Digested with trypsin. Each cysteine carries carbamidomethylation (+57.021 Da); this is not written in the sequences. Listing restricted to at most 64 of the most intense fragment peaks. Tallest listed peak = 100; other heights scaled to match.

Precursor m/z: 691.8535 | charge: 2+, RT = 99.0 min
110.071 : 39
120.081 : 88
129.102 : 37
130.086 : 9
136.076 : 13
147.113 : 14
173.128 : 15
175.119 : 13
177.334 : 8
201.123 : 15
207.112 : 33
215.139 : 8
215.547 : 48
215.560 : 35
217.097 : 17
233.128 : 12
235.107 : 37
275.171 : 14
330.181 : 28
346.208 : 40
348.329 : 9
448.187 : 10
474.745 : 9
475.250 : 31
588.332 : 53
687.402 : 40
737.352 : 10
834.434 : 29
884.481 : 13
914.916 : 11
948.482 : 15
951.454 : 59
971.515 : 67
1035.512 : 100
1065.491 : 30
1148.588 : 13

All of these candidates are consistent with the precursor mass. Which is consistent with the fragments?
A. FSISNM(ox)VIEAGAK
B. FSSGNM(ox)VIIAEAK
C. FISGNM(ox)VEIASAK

A, sequence FSISNM(ox)VIEAGAK. b and y ion matches: 12 for A, 3 for B and 2 for C.

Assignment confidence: near certain, 99%
What each peak is: 120.081 Imm-F, 129.102 y1-H2O, 130.086 y1-NH3, 147.113 y1, 201.123 y2-NH3, 207.112 a2, 217.097 b2-H2O, 235.107 b2, 275.171 y3, 330.181 b3-H2O, 346.208 y4, 448.187 internal-SNM(ox)V, 474.745 y9^2+, 475.250 y5, 588.332 y6, 687.402 y7, 834.434 y8, 884.481 y9-CH4SO, 948.482 y9, 971.515 y10-CH4SO, 1035.512 y10, 1148.588 y11